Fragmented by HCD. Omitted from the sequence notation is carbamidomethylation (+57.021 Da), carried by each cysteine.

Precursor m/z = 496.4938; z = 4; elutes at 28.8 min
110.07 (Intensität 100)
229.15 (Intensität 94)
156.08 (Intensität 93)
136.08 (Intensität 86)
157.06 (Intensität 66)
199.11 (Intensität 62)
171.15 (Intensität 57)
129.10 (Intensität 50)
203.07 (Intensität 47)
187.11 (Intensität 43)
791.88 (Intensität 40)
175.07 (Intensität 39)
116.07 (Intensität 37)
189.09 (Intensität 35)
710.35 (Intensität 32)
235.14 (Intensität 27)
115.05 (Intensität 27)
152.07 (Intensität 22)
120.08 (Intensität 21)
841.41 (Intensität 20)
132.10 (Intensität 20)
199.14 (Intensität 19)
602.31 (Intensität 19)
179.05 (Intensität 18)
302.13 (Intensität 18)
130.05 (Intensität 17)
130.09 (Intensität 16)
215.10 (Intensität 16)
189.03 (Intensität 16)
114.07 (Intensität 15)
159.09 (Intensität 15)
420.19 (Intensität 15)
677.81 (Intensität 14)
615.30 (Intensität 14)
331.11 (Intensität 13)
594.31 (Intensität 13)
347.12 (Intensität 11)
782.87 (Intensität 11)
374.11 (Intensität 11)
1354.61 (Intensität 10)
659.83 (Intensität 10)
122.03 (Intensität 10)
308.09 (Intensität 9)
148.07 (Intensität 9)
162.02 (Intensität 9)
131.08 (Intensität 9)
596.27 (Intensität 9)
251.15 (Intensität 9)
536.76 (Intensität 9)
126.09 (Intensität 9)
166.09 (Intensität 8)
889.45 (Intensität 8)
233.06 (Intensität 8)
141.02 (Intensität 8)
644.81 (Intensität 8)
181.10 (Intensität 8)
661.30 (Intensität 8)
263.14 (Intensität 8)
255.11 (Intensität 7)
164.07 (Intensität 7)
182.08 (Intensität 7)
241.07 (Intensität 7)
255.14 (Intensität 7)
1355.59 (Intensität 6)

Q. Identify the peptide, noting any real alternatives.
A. SDVVYTDWKKDKCEPL
Estimated confidence: 99%
Alternative assignments: n/a

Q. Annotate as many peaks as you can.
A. 229.15 [y2], 136.08 [imm. Y], 203.07 [b2], 791.88 [y12++], 175.07 [a2], 710.35 [y11++], 841.41 [y13++], 132.10 [y1], 602.31 [y9++], 302.13 [b3], 159.09 [imm. W], 782.87 [y12-H2O++], 659.83 [y10++], 889.45 [y7]

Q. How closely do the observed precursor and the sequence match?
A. The m/z calculates to 496.4937, so the error is +0.3 ppm.

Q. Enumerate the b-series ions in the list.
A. b2 and b3.